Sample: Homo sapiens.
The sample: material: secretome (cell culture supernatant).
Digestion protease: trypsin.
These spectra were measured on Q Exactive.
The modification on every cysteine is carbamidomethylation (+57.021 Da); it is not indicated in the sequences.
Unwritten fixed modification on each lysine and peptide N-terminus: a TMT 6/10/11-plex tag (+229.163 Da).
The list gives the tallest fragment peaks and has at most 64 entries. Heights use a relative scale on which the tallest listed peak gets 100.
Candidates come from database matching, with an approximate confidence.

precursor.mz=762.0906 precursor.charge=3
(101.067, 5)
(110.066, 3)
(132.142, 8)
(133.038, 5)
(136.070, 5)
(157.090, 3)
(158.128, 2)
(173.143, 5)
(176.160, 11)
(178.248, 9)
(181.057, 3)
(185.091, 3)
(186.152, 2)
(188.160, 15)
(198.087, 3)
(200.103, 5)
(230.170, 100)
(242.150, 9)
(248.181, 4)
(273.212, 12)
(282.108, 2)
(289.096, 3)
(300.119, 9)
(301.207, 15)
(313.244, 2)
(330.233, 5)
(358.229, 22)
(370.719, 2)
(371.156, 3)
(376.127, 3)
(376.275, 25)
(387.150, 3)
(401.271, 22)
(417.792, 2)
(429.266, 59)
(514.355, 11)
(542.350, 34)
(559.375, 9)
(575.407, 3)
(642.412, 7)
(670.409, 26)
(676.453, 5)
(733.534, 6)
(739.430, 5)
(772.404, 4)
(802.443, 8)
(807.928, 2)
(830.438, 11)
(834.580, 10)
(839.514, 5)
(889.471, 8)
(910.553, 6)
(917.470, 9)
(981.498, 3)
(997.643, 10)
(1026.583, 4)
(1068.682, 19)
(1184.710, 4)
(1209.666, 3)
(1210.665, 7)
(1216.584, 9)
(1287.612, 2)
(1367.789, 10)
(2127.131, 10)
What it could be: {"AGALQCSPSDAYTKK": "99%"}
Modified residues: only the fixed ones; Chemical formula: C91[13C]12H169N22[15N]3O30S; Matched intensity: 75%; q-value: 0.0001; Protein match: Talin-1 (TLN1, Q9Y490); Order not shown by the fragments: P8-D10
Assignments:
230.17 tag ion
429.27 b3
542.35 b4
670.41 b5
376.28 y1
401.27 a3
358.23 b2
1068.68 y5
301.21 b1
273.21 a1
830.44 b6
514.36 a4
834.58 y3
997.64 y4
1367.79 y8
1216.58 b10
300.12 PSD internal
242.15 LQ internal
917.47 b7
889.47 a7
802.44 a6
642.41 a5
733.53 y2
330.23 a2
289.10 QC internal
371.16 PSDA internal
387.15 SPSD internal
376.13 QCS internal
185.09 SP internal
417.79 y3^2
282.11 PSD-H2O internal
807.93 y10^2
1287.61 b11